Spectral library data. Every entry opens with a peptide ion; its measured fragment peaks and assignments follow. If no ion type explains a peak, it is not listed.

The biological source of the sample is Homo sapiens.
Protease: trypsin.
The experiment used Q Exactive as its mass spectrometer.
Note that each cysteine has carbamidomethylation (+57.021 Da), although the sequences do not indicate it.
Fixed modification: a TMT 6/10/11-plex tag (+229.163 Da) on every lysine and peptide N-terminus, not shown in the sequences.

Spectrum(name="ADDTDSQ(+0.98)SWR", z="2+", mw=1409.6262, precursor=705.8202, ions=[
    (112.087, 6, "R-NH3 immonium"),
    (158.092, 11, "y1-NH3+"),
    (159.091, 23, "W immonium"),
    (175.119, 30, "y1+"),
    (230.170, 100, "intact tag"),
    (273.212, 8, "a1+"),
    (301.206, 5, "b1+"),
    (304.114, 3, "internal TDS"),
    (332.109, 3, "internal DDT"),
    (344.171, 7, "y2-NH3+"),
    (416.233, 9, "b2+"),
    (448.229, 10, "y3+"),
    (531.260, 15, "b3+"),
    (632.308, 3, "b4+"),
    (664.303, 18, "y5+"),
    (747.333, 16, "b5+"),
    (816.354, 3, "b6-H2O+"),
    (834.365, 5, "b6+"),
    (880.373, 6, "y7+"),
    (963.412, 3, "b7+")
])
Match confidence: 0.99

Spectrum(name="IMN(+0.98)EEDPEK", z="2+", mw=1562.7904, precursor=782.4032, ions=[
    (227.102, 2, "internal PE"),
    (230.170, 100, "intact tag"),
    (315.259, 19, "a1+"),
    (343.254, 25, "b1+"),
    (374.119, 1, "internal N(+0.98)EE"),
    (376.275, 27, "y1+"),
    (446.300, 4, "a2+"),
    (474.294, 12, "b2+"),
    (505.318, 3, "y2+"),
    (589.320, 35, "b3+"),
    (602.369, 62, "y3+"),
    (717.399, 3, "y4+"),
    (718.364, 4, "b4+"),
    (847.405, 3, "b5+"),
    (962.430, 16, "b6+"),
    (975.478, 8, "y6+"),
    (1090.515, 2, "y7+"),
    (1221.543, 2, "y8+")
])
Match confidence: 0.99